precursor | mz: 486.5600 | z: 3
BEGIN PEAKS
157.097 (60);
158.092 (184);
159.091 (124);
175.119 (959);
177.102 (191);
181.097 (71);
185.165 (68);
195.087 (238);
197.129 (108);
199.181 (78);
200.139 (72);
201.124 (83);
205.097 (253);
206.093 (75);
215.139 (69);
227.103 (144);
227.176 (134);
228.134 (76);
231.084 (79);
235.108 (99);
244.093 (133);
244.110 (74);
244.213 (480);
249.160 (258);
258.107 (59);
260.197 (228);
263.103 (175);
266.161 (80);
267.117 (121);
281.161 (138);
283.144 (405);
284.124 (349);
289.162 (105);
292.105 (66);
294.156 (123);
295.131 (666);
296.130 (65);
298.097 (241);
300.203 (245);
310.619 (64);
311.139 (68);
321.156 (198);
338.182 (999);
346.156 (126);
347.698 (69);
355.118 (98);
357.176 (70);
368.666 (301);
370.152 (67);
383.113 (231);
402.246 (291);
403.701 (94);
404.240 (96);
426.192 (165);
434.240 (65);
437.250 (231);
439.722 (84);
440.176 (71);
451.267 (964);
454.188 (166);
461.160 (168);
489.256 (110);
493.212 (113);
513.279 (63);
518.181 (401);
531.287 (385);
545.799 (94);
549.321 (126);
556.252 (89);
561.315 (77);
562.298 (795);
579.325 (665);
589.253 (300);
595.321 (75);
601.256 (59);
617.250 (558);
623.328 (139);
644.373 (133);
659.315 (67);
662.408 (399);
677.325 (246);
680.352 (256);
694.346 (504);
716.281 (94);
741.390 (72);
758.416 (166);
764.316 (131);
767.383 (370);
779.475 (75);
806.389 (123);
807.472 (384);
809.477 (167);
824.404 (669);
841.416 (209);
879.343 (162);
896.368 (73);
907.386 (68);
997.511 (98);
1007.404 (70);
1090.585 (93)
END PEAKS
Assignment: YC[Carbamidomethyl]HGVFDQLYR [0.99]
Mods: carbamidomethylation on C2
Theoretical neutral mass: 1456.6558 Da
Share of listed intensity explained: 41%
Bond coverage: 8 of 10
Protein match: Ras-related protein Rab (EHI_177520, A0A8U0WPU0)
Protein positions: 29-39
Stretches of unproven order: Y1-H3
Peak labels:
y1 175.119
y2 338.182
y3 451.267
y4 579.325
y5 694.346
y6 841.416
y8 997.511
b3 461.160
b3 2+ 231.084
b4 518.181
b5 617.250
b6 764.316
b7 879.343
b7 2+ 440.176
b8 1007.404
y1-NH3 158.092
y2-NH3 321.156
y3-NH3 434.240
y4-H2O 561.315
y4-NH3 562.298
y5-NH3 677.325
a5 589.253
HGV internal 294.156
C[Carbamidomethyl]HG internal 355.118
DQL internal 357.176
C[Carbamidomethyl]HGV internal 454.188
Another precursor seems to contribute: KTEHVVIPEGVNIEINR (4+, m/z 487.52): y2 289.162, y3 402.246, y4 531.287, b5 595.321, y5 644.373, y6 758.416, b7 807.472, b10 1090.585

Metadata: Organism(s): Entamoeba histolytica HM-1:IMSS. The sample: strain: HM-1:IMSS; material: trophozoites; genotype: empty vector (pEhEx-HA mock); treatment: DSP crosslinking; medium: BIS medium; extract: anti-HA co-immunoprecipitation eluate. Digested with trypsin. The measurements were made on Orbitrap Fusion Lumos.